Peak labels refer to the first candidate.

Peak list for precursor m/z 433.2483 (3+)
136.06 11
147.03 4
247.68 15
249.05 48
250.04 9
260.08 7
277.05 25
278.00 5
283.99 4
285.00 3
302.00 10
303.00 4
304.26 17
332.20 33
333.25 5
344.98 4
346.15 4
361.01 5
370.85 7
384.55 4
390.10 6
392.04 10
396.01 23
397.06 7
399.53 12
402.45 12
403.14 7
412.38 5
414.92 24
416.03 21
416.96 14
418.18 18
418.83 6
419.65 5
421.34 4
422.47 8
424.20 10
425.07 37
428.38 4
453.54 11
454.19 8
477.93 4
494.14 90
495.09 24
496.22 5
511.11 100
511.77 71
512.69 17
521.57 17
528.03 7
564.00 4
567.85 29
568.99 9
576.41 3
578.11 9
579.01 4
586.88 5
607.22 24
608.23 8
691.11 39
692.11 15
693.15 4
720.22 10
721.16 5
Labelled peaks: 147.03 [y1+ +K]; 260.08 [y2+ +I]; 494.14 [y4+ +PH]; 247.68 [y4++]; 607.22 [y5+ +L]; 304.26 [y5++]; 720.22 [y6+ +I]; 453.54 [y7++ +W]; 511.11 [y8++ +D]; 567.85 [y9++ +L]; 277.05 [b2+ +YL]; 392.04 [b3+ +D]; 578.11 [b4+ +W]; 691.11 [b5+ +I]; 346.15 [b5++]; 402.45 [b6++ +L]; 576.41 [b9++ +PHI]; 249.05 [a2+]; 495.09 [y4+ iso1]; 579.01 [b4+ iso1]; 608.23 [y5+ iso1]; 692.11 [b5+ iso1]; 721.16 [y6+ iso1]
Candidate peptides:
1. YLDWILPHIK: 99%
Mods: none; Formula: C65H96N14O14; Precursor error: +0.0 ppm; Order not fixed by the main ion series: P7-H8

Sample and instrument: The protease here was trypsin. The spectra were recorded with CID fragmentation. MS2 resolution: low (0.5 m/z tolerance).